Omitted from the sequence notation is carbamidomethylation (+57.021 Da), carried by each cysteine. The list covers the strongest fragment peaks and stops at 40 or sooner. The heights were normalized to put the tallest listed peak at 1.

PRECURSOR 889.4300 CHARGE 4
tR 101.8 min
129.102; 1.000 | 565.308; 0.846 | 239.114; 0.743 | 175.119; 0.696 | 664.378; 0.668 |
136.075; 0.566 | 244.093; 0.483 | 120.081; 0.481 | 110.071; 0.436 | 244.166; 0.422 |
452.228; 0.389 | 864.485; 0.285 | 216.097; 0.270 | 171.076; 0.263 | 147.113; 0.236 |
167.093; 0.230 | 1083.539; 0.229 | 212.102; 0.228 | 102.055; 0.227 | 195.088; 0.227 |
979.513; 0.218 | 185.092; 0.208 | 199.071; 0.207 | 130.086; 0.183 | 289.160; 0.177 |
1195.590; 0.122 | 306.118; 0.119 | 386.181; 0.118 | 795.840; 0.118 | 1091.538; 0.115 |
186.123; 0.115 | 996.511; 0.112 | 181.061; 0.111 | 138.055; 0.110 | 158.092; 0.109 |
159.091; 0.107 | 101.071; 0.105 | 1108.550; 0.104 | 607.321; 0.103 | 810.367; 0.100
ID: NETSAPFKERPTPSLNNNCTTSEDSLVLYNR
Certainty: high
Not ruled out: -
Precursor error: +4.7 ppm
Observed mass: 3553.691 Da
Residues whose order the peaks leave open: N1-E2, T3-T21, S25-L26
Ion assignments: y1 +R at 175.119; y2 +N at 289.160; y3 +Y at 452.228; y4 +L at 565.308; y5 +V at 664.378; y7 +SL at 864.485; y8 +D at 979.513; y9 +E at 1108.550; y10 +S at 1195.590; b2 +NE at 244.093; y1-NH3 at 158.092; y9-NH3 at 1091.538; a2 at 216.097; int(PS) at 185.092; immonium E at 102.055; immonium F at 120.081; immonium Y at 136.075

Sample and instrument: Source species: Homo sapiens. The sample: strain: HUVEC (primary human umbilical vein endothelial cells); material: endothelial cells; treatment: interleukin 1-beta; extract: cytoplasmic fraction; method: Q Exactive, data-dependent acquisition, label-free. Protein cleavage by trypsin. Fragmentation technique: HCD.